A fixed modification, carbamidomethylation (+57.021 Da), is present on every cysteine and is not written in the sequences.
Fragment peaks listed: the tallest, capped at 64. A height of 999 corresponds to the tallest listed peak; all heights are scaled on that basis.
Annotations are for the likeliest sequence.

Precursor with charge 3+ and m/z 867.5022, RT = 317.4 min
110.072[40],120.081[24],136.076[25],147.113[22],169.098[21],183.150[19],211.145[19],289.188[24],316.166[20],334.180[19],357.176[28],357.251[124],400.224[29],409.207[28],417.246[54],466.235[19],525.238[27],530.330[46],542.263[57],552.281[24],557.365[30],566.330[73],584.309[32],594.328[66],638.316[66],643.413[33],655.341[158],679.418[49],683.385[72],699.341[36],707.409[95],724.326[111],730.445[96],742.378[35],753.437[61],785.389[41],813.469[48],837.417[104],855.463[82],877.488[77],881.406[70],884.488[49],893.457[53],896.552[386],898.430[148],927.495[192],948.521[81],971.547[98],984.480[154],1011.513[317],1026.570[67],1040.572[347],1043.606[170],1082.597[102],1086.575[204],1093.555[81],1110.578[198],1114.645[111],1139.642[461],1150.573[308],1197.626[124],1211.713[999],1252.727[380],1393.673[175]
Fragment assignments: imm(H) 110.072 | imm(F) 120.081 | imm(Y) 136.076 | y1 147.113 | PA internal 169.098 | LP-CO internal 183.150 | LP internal 211.145 | PAF internal 316.166 | y3 357.251 | PAFPE internal 542.263 | y5 557.365 | a5 566.330 | b5 594.328 | PAFPEI internal 655.341 | a6 679.418 | b6 707.409 | y8 896.552 | b8 927.495 | y9-NH3 1026.570 | b9 1040.572 | y9 1043.606 | y10 1114.645 | b10 1139.642 | y11 1211.713 | b11 1252.727
Top hit: LLTEHLGYLVLHPAFPEISLPIK (very high, 99%)
Modifications: none | Calculated mass: 2599.4778 Da | Precursor mass error: +2.7 ppm | Cleavages seen: 13 of 22 | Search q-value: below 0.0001 | Protein: Noc2p family protein (BN1205_074070, B9QB60) | Location: 830-852 | Species: Toxoplasma gondii | Order taken from the database: L1-H5, G7-Y8, P16-I18, S19-L20, P21-I22

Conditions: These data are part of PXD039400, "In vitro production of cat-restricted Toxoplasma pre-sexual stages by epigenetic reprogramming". Species listed for the study: Homo sapiens and Toxoplasma gondii RH. The sample: strain: RH AP2XII-1 mAID / AP2XI-2 mAID; material: infected human foreskin fibroblast cells; genotype: AP2XII-1 and AP2XI-2 conditional double knockdown (auxin-inducible degron); treatment: indole-3-acetic acid (AP2 depletion); time: 48 h; medium: DMEM with 10% fetal bovine serum. Enzyme used for proteolysis: trypsin. MS instrument: Q Exactive HF.